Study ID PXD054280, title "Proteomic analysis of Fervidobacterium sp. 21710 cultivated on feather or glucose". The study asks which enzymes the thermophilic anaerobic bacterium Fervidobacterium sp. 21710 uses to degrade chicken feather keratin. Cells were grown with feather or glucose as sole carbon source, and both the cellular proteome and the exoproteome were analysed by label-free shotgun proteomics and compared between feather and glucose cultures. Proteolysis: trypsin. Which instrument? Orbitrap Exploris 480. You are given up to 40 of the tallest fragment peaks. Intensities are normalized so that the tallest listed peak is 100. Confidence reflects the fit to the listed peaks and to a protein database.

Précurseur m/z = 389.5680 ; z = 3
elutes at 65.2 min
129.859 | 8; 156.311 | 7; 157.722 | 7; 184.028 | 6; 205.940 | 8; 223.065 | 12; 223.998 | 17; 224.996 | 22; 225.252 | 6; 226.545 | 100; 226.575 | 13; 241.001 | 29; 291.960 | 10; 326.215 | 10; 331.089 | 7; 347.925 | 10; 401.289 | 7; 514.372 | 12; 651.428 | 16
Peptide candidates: {"SSELVHLLLR": 0.90}
Modifications: none
Formula: C52H91N15O15
Calculated mass: 1165.6819 Da
Mass error: +0.2 ppm
Explained intensity: 15%
Bonds covered: 3 of 9
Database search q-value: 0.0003
Precursor neutral mass: 1165.682 Da
Ions assigned:
y5^2: 326.215
y3: 401.289
y4: 514.372
y5: 651.428